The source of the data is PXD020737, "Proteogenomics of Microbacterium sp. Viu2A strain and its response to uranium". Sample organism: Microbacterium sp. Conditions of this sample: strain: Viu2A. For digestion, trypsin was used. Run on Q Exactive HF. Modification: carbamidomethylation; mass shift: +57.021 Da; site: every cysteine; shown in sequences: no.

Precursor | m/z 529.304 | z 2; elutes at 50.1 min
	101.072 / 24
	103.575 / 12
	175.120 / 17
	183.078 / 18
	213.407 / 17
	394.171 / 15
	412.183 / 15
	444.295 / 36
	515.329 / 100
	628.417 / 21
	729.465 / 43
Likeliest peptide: EAQTIAAVVR
Reliability: secure
PTMs: none
Chemical formula: C45H80N14O15
Monoisotopic mass: 1056.5928 Da
Explained intensity: 86%
Backbone bonds with an ion: 5 of 9
From protein: Chromosome segregation protein SMC (smc, A0ACD4B1L5)
Residues: 214-223
Observed mass: 1056.593 Da
Residues the ladder does not order: E1-Q3, A7-V9
Annotation:
y5: 515.329
y7: 729.465
y4: 444.295
imm(Q): 101.072
y6: 628.417
b2-H2O: 183.078
y1: 175.120
b4-H2O: 412.183